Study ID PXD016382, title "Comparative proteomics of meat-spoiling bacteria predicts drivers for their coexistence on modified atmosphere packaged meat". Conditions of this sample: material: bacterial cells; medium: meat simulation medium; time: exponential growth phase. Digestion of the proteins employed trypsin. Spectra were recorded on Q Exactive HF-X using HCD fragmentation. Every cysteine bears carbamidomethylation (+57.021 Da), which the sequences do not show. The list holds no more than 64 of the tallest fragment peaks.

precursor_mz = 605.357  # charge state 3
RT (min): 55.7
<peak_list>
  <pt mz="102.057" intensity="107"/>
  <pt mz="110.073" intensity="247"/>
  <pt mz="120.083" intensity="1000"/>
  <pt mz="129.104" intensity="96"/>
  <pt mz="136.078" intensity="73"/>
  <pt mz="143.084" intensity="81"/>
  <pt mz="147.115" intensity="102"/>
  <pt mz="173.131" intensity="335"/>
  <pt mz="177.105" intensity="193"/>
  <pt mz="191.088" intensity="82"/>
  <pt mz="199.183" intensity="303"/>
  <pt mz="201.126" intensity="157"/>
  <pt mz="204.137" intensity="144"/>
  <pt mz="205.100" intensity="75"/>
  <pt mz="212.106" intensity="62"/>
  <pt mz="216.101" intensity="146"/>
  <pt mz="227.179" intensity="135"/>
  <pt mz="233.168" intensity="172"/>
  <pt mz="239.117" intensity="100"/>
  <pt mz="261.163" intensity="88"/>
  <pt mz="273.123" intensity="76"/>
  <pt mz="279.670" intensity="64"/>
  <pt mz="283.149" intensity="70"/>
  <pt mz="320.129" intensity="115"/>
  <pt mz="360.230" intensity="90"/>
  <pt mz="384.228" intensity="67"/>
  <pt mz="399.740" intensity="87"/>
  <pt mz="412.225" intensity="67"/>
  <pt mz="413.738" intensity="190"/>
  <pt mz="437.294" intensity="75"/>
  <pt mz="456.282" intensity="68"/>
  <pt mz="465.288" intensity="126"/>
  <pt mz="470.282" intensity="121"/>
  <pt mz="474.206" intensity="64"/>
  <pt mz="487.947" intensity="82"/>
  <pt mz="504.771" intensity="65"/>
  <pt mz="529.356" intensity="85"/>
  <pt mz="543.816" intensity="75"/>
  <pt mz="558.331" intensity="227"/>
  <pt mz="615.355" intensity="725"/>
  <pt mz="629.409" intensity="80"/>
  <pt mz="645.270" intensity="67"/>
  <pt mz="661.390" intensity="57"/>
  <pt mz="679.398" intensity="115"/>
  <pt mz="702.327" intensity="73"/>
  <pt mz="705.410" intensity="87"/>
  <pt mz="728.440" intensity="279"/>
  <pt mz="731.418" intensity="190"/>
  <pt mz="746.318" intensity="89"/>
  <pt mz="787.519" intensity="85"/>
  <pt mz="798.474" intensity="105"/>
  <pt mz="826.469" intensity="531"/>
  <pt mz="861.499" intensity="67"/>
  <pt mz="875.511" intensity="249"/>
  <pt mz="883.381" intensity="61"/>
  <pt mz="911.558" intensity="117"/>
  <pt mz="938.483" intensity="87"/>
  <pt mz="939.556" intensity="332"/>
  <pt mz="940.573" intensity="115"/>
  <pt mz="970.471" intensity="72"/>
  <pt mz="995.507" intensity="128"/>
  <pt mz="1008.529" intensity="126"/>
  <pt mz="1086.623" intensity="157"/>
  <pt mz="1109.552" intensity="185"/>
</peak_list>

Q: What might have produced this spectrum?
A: PARPIGSFIFLGPTGVGK - firm

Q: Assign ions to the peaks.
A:
120.08,F immonium
615.36,y7
826.47,b8
939.56,b9
728.44,y8
875.51,y9
558.33,y6
413.74,b8²⁺
233.17,internal FI-CO
1086.62,b10
204.14,y2
470.28,b9²⁺
911.56,a9
679.40,b7
798.47,a8
147.12,y1
129.10,y1-H2O
360.23,y4
261.16,internal FI
543.82,b10²⁺
412.23,internal PTGVG
279.67,y6²⁺
661.39,b7-H2O

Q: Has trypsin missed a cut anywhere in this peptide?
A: Missed sites: 0.

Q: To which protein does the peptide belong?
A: ATP-dependent Clp protease ATP-binding subunit (CNY62_06330, A0A1D2KCM1, Brochothrix thermosphacta), residues 533 to 550 (not unique: other genes encoding it, 1).

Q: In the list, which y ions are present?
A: y1, y2, y4, y6, y7, y8 and y9.

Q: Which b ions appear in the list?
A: b7, b8, b9 and b10.